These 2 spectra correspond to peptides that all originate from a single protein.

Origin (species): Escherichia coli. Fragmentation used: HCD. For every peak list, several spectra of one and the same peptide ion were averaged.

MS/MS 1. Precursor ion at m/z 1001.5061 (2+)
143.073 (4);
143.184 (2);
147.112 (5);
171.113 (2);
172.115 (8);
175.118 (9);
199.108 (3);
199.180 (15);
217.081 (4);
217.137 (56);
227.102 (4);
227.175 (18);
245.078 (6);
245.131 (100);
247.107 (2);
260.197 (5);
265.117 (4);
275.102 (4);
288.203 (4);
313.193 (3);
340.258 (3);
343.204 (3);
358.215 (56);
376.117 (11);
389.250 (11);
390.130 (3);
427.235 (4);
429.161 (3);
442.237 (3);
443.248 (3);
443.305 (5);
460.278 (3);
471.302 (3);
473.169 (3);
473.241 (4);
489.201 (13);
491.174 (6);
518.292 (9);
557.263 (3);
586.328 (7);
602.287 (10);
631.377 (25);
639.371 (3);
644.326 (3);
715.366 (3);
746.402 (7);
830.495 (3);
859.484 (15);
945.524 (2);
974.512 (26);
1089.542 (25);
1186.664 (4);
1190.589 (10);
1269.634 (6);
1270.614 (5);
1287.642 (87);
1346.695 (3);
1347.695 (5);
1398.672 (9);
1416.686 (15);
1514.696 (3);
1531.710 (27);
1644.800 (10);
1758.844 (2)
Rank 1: MLLLDEPTN[Deamidated]DLDIETLR
Chance of being right: 99%
Alternatives: none close
Assigned peaks: 245.131 b2, 1287.642 y11, 358.215 b3, 217.137 a2, 1531.710 y13, 974.512 y8, 631.377 y5, 1089.542 y9, 227.175 internal LL, 859.484 y7, 199.180 internal LL-CO, 1416.686 y12, 389.250 y3, 1190.589 y10, 1644.800 y14, 518.292 y4, 175.118 y1, 1398.672 y12-H2O, 586.328 b5, 746.402 y6, 245.078 internal DE, 1269.634 y11-H2O, 443.305 a4, 1270.614 y11-NH3, 217.081 internal TN[Deamidated], 227.102 internal EP, 288.203 y2, 429.161 internal PTN[Deamidated]D, 644.326 y11++, 471.302 b4, 1514.696 y13-NH3, 340.258 internal LLL, 199.108 internal PT, 715.366 b6, 171.113 internal PT-CO

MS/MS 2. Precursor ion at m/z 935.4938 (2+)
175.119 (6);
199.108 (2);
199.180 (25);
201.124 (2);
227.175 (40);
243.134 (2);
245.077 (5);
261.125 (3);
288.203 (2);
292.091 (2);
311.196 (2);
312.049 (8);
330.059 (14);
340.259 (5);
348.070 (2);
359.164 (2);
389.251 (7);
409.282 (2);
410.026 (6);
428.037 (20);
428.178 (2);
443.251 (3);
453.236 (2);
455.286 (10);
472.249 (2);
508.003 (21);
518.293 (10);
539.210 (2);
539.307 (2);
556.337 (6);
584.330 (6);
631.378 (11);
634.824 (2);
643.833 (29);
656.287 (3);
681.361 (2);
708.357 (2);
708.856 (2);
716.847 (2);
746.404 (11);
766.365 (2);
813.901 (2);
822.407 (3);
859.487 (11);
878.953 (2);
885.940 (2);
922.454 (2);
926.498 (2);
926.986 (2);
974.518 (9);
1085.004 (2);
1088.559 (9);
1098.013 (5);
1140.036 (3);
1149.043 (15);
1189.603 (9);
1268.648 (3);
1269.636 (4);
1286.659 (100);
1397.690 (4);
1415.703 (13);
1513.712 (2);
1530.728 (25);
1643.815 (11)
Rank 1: LLLDEPTNDLDIETLR
Chance of being right: 99%
Alternatives: none close
Assigned peaks: 1286.659 y11, 227.175 b2, 643.833 y11++, 1530.728 y13, 199.180 a2, 1415.703 y12, 746.404 y6, 631.378 y5, 859.487 y7, 1643.815 y14, 518.293 y4, 455.286 b4, 1189.603 y10, 974.518 y8, 1088.559 y9, 389.251 y3, 584.330 b5, 556.337 a5, 175.119 y1, 245.077 internal DE, 340.259 b3, 1269.636 y11-NH3, 1397.690 y12-H2O, 1268.648 y11-H2O, 822.407 y14++, 656.287 internal PTNDLD, 634.824 y11-H2O++, 708.856 y12++ isotope, 288.203 y2, 428.178 internal PTND, 708.357 y12++, 926.498 p-H2O++, 243.134 internal IE, 1513.712 y13-NH3, 813.901 y14-NH3++, 199.108 internal PT, 878.953 y15++, 926.986 p-NH3++

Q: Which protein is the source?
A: Energy-dependent translational throttle protein EttA (ettA, P0A9W3).

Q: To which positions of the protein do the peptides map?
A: MLLLDEPTNDLDIETLR (465-481), LLLDEPTNDLDIETLR (466-481).

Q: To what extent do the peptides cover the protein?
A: 3% of the sequence (17 out of 555 residues).